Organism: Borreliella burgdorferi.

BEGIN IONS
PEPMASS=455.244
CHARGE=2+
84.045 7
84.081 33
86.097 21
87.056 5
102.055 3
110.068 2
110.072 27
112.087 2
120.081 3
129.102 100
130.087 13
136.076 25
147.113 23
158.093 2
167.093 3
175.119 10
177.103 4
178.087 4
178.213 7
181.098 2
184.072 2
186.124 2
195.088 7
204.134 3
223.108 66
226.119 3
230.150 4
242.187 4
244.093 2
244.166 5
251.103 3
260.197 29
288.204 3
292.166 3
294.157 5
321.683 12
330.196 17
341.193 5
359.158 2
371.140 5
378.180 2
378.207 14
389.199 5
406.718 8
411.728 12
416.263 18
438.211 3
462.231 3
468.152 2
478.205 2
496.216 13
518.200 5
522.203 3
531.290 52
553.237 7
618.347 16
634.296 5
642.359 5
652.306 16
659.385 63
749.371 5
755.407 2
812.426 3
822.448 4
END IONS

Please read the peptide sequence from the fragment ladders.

Charge 2+ and m/z 455.244 put the neutral mass of the precursor at 908.473 Da.

The y ions, taken from the C-terminus, build up from water plus a proton (19.018):
y1 175.119: +156.101 = R
y2 288.204: +113.085 = L/I
y3 416.263: +128.059 = Q
y4 531.290: +115.027 = a gap consistent with D
y5 659.385: +128.095 = K
y6 822.448: +163.063 = Y
Gap from the last y ion to MH+: 87.03 = S

That gives SYK(115.027 Da)QLR; these steps do not settle the rest. Mass does not tell L from I, so L stands for either.

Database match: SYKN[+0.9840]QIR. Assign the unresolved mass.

115.027 = N[+0.9840] (calculated 115.027)
The peptide's calculated mass is 908.472 Da.

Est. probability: 98%
Matched peaks: 84.045 is imm(Q-NH3), 84.081 is imm(K-NH3), 86.097 is imm(L/I), 112.087 is imm(R-NH3), 136.076 is imm(Y), 158.093 is y1-NH3, 175.119 is y1, 223.108 is a2, 244.093 is int N[+0.9840]Q, 251.103 is b2, 288.204 is y2, 292.166 is int YK, 321.683 is y5-NH3 2+, 330.196 is y5 2+, 411.728 is y6 2+, 416.263 is y3, 531.290 is y4, 642.359 is y5-NH3, 659.385 is y5, 822.448 is y6